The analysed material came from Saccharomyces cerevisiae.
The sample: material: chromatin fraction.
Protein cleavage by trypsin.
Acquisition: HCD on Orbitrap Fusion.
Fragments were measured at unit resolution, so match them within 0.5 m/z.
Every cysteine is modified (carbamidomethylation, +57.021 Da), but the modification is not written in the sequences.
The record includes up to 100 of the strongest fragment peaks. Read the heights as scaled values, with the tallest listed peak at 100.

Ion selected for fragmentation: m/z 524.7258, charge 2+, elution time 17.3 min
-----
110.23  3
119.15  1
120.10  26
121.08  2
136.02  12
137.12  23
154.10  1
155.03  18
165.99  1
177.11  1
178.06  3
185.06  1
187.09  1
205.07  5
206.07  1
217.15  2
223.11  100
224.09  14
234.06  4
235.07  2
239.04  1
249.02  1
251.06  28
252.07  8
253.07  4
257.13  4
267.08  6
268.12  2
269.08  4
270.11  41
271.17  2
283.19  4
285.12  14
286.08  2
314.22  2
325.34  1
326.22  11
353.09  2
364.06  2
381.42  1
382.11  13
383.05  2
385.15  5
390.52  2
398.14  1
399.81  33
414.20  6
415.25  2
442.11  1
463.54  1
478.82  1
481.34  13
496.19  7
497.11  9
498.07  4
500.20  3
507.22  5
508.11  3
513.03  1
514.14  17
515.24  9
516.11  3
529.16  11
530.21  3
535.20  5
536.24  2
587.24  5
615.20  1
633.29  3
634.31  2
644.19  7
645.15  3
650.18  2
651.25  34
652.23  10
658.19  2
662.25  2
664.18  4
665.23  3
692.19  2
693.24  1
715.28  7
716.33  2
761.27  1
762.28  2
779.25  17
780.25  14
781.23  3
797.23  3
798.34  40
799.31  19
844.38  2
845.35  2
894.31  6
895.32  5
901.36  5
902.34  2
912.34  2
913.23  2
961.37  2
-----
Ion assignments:
| m/z | ion |
|---|---|
| 120.10 | F immonium |
| 136.02 | Y immonium |
| 137.12 | y1-H2O |
| 155.03 | y1 |
| 223.11 | a2 |
| 251.06 | b2 |
| 270.11 | y2 |
| 326.22 | y5^2+ |
| 385.15 | y3 |
| 399.81 | y6^2+ |
| 481.34 | y7^2+ |
| 496.19 | y4-H2O |
| 497.11 | y4-NH3 |
| 507.22 | a4 |
| 514.14 | y4 |
| 535.20 | b4 |
| 536.24 | b4 13C |
| 633.29 | y5-H2O |
| 651.25 | y5 |
| 652.23 | y5 13C |
| 664.18 | b5 |
| 665.23 | b5 13C |
| 779.25 | b6 |
| 798.34 | y6 |
| 799.31 | y6 13C |
| 894.31 | b7 |
| 961.37 | y7 |
Candidate peptides:
1. SYFHEDDK[Label:13C(6)15N(2)] | 99%
PTMs: a heavy SILAC label on K8 | Elemental formula: C40[13C]6H61N9[15N]2O17 | Calculated mass: 1047.4389 Da | Mass error: -1.8 ppm | Share of listed intensity explained: 66% | Cleavages seen: 7 of 7 | Precursor neutral mass: 1047.437 Da | Residues the ladder does not order: none